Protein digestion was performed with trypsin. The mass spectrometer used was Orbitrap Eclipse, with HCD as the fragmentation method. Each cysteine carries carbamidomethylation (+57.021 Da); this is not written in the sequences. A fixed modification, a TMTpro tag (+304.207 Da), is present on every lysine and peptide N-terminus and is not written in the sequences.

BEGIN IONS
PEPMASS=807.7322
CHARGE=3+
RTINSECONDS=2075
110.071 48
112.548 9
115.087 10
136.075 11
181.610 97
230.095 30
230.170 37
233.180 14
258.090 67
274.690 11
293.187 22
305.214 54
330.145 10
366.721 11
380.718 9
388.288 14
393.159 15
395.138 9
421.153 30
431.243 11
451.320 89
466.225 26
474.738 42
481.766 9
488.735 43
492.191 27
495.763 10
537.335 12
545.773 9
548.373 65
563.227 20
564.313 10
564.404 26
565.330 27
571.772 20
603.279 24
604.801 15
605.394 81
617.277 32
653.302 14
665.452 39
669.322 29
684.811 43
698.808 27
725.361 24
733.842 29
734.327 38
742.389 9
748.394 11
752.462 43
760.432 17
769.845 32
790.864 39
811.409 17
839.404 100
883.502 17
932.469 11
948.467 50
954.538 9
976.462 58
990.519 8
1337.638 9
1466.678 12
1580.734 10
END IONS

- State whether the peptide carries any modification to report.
  No, nothing to report.

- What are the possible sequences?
  PYCNHPCYAAMFGPK (secure)

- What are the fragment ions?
  451.320 y1+
548.373 y2+
274.690 y2++
605.394 y3+
752.462 y4+
883.502 y5+
954.538 y6+
565.330 b2+
725.361 b3+
839.404 b4+
976.462 b5+
488.735 b5++
617.277 b7++
698.808 b8++
734.327 b9++
769.845 b10++
537.335 a2+
811.409 a4+
948.467 a5+
230.095 PC-CO internal
258.090 PC internal
395.138 CYA internal
421.153 PCY internal
492.191 PCYA internal
563.227 PCYAA internal
110.071 imm H
136.075 imm Y
305.214 tag ion

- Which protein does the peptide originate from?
  Cysteine-rich protein 1 (CRIP1, P50238), residues 50 to 64.